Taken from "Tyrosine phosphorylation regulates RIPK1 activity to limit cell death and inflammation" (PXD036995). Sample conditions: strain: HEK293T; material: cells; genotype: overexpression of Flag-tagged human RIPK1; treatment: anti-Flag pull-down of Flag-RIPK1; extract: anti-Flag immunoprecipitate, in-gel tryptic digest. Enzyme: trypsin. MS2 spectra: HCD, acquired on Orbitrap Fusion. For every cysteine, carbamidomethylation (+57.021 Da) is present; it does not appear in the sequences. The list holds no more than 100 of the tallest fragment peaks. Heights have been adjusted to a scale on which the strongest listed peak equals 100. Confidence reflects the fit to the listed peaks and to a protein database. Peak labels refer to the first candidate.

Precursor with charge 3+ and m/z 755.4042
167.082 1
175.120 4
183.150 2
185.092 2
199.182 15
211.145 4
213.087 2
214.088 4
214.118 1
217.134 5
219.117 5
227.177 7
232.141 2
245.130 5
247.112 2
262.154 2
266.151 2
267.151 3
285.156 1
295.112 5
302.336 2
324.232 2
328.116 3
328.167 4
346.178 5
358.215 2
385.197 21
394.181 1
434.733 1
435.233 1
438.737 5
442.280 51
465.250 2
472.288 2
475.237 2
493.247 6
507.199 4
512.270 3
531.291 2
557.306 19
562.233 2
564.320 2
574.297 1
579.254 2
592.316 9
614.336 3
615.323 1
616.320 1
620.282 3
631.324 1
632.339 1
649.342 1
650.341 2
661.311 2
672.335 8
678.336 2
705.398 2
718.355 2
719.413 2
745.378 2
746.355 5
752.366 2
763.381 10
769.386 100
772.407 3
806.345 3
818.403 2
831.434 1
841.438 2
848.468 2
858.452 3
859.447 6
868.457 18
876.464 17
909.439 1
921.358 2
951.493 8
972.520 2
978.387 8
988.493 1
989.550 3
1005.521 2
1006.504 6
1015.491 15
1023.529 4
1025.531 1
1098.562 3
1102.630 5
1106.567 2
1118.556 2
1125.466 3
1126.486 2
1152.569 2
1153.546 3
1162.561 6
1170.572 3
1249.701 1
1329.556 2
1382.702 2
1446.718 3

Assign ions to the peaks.
175.120	y1
183.150	int LP-CO
185.092	int PD-CO
199.182	a2
211.145	int LP
213.087	int PD
217.134	int PF-CO
219.117	int M[Oxidation]V-CO
227.177	b2
232.141	y2
245.130	int PF
247.112	int M[Oxidation]V
285.156	int GNL
295.112	int FM[Oxidation]
324.232	b3
328.116	int PDD
328.167	int PFT-H2O
346.178	int PFT
358.215	int LPF
385.197	y7^2
394.181	int FM[Oxidation]V
434.733	y8^2
435.233	y8^2 iso1
442.280	y4
493.247	int PFTF
557.306	y5
592.316	int PFTFV
649.342	int PFTFVG
672.335	y6
719.413	b6
752.366	y7-NH3
769.386	y7
868.457	y8
951.493	y9-CH4SO
972.520	b9-NH3
989.550	b9
1015.491	y9
1098.562	y10-CH4SO
1102.630	b10
1162.561	y10
1249.701	b11
1446.718	y13

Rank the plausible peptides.
1. LLPFTFVGNLFM[Oxidation]VPDDPLGR (0.99)